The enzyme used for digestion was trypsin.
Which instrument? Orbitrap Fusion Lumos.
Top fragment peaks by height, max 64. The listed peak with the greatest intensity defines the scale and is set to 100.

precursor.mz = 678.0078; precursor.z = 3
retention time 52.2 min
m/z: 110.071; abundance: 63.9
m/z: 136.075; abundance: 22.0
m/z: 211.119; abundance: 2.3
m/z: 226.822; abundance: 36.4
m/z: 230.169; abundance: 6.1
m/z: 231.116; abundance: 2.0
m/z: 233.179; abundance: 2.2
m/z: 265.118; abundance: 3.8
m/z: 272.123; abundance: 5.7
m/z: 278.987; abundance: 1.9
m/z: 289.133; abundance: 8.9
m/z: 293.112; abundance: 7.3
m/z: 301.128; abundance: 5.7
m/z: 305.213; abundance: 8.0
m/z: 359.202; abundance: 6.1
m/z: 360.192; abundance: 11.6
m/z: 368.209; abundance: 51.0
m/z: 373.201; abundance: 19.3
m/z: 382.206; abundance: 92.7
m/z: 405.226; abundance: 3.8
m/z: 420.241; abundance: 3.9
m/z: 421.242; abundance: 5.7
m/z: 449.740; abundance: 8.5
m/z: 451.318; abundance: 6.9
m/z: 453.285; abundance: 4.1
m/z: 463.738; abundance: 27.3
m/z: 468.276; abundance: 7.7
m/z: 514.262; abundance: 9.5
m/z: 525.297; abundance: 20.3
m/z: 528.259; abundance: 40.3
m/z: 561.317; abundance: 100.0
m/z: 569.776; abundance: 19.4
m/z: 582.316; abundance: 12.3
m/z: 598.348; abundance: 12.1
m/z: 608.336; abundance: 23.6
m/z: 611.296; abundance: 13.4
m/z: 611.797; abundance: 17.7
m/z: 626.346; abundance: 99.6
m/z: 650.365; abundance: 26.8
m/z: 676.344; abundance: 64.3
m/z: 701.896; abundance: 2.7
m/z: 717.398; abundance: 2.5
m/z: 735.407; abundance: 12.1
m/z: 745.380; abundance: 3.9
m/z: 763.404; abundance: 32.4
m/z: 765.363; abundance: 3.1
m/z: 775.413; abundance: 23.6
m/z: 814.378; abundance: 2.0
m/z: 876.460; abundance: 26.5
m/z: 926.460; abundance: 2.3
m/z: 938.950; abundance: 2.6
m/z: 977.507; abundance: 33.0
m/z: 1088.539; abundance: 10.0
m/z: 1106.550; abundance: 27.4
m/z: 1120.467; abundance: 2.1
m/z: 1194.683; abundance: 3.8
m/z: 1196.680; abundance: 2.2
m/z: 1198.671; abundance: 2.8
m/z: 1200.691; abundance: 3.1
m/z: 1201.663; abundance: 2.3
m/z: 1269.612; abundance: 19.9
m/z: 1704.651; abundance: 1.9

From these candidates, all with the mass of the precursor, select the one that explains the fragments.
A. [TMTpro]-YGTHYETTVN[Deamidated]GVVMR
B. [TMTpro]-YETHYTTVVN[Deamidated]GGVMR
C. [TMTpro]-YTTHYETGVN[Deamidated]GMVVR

A - [TMTpro]-YGTHYETTVN[Deamidated]GVVMR. Matched ions (b and y): 16 for A, 2 for B and 4 for C.

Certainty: 0.99
Peaks accounted for:
405.226	y3
561.317	y5
676.344	y6
775.413	y7
876.460	y8
977.507	y9
1106.550	y10
1269.612	y11
468.276	b1
525.297	b2
626.346	b3
763.404	b4
382.206	b4²⁺
926.460	b5
463.738	b5²⁺
528.259	b6²⁺
289.133	y2-NH3
1088.539	y10-H2O
608.336	b3-H2O
373.201	b4-H2O²⁺
569.776	b7-H2O²⁺
598.348	a3
735.407	a4
231.116	internal VM
265.118	internal YE-CO
272.123	internal VN[Deamidated]G
293.112	internal YE
301.128	internal HY
110.071	Imm-H
136.075	Imm-Y
305.213	whole tag